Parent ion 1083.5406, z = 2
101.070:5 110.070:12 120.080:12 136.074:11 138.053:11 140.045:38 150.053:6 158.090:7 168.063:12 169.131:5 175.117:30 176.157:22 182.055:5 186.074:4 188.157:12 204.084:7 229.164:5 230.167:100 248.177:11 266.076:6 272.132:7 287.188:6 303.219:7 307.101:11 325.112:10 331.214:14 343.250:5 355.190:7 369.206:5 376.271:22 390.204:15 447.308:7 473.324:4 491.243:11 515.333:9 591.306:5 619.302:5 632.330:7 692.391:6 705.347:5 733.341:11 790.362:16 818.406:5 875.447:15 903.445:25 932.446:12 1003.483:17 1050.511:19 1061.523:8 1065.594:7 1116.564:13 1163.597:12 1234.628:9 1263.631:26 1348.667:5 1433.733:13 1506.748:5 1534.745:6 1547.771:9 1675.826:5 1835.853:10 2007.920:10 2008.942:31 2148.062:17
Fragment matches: 175.117 y1, 390.204 y3, 632.330 y5, 818.406 y6, 932.446 y8, 1003.483 y9, 1116.564 y10, 1263.631 y11, 1433.733 y13, 1547.771 y14, 1675.826 y15, 1835.853 y16, 331.214 b1, 491.243 b2, 619.302 b3, 733.341 b4, 790.362 b5, 903.445 b6, 1050.511 b7, 1163.597 b8, 1234.628 b9, 1348.667 b11, 1534.745 b12, 158.090 y1-NH3, 272.132 y2-NH3, 303.219 a1, 591.306 a3, 705.347 a4, 875.447 a6, 1506.748 a12, 101.070 imm Q, 120.080 imm F, 230.167 whole tag
Interpretation: (+229.16)-TC(+57.02)QNGIFIAGGWLETNR - 99%
Chemical formula: C92[13C]4H149N26[15N]O28S; Calculated mass: 2165.0891 Da; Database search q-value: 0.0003; Neutral mass: 2165.067 Da

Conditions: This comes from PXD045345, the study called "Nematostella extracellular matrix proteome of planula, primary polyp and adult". Sample organism: Nematostella vectensis. Conditions of this sample: material: decellularized mesoglea (extracellular matrix). The digestion used trypsin. These spectra were measured on Q Exactive.